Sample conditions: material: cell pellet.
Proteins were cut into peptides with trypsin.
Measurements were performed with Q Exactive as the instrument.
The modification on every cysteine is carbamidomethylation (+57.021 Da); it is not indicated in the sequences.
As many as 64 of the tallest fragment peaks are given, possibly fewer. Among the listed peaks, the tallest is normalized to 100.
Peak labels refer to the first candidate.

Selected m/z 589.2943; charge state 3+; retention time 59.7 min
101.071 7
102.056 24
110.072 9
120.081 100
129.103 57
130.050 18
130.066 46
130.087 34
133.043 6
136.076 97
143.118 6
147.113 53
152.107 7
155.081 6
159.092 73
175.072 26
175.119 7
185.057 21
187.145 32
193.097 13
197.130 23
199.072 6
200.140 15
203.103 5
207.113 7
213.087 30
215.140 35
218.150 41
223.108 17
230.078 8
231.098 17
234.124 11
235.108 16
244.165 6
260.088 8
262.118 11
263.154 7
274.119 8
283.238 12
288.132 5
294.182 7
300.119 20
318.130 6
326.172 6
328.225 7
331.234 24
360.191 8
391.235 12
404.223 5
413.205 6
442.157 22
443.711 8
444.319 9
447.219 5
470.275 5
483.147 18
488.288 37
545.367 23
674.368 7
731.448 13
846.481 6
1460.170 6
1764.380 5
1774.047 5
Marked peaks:
147.113 y1 +K
218.150 y2 +A
331.234 y3 +L
444.319 y4 +L
545.367 y5 +T
731.448 y6 +W
846.481 y7 +D
215.140 b2 +LT
129.103 y1-18
130.087 y1-17
200.140 y2-18
197.130 b2-18
326.172 b3-18
413.205 b4-18
187.145 a2
300.119 internal TES-18
318.130 internal TES
328.225 internal TLL
442.157 internal PDND
102.056 immonium E
136.076 immonium Y
159.092 immonium W
Rank 1: LTESYPDNDWTLLAK
ID confidence: almost certain, 99%
Alternatives: none
Modified residues: none
Chemical formula: C80H120N18O27
Error: +2.3 ppm
Protein: Tetratricopeptide repeat-like domain-containing protein (HMPREF9195_00139, A0AA87NU22)
Likely interfering peptide: DSGAVFDCKDWPPFK (3+), giving b3 260.088, y2 294.182, y3 391.235, y4 488.288, y5 674.368